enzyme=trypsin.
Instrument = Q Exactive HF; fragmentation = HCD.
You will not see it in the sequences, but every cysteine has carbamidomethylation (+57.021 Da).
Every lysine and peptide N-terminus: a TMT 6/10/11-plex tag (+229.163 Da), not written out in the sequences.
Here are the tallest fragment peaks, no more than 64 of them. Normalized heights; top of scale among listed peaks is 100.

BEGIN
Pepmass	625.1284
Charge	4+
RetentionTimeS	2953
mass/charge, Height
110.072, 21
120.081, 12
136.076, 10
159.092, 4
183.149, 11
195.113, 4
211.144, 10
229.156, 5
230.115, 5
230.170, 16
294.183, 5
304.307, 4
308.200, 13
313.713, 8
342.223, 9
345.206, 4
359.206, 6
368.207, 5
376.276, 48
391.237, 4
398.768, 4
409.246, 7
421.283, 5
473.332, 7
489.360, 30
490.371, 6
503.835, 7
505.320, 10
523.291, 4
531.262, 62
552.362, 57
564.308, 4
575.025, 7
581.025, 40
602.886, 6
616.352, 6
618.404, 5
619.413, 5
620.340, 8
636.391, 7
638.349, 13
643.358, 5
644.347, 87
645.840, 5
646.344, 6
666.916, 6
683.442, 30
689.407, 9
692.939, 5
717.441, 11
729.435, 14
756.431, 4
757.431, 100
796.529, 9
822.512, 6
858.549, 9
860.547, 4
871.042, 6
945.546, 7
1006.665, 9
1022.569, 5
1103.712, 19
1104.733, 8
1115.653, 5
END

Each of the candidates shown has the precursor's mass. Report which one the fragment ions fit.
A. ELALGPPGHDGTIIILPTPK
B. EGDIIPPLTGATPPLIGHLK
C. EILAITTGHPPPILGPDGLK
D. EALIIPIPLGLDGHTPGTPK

Option B. b and y ion matches: 3 for A, 20 for B, 4 for C and 3 for D.

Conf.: secure
Annotation: imm. H 110.072; internal-IP-CO 183.149; internal-PP 195.113; internal-IP 211.144; internal-TGA 230.115; intact tag 230.170; internal-IPP 308.200; y3²⁺ 313.713; y4²⁺ 342.223; y1 376.276; y5²⁺ 398.768; internal-PPLT 409.246; internal-IIPP 421.283; y2 489.360; y7²⁺ 503.835; b3 531.262; y8²⁺ 552.362; y15³⁺ 581.025; y9²⁺ 602.886; a4 616.352; b4 644.347; y11²⁺ 666.916; y4 683.442; y12²⁺ 717.441; a5 729.435; b5 757.431; y5 796.529; y14²⁺ 822.512; y15²⁺ 871.042; y7 1006.665; y8 1103.712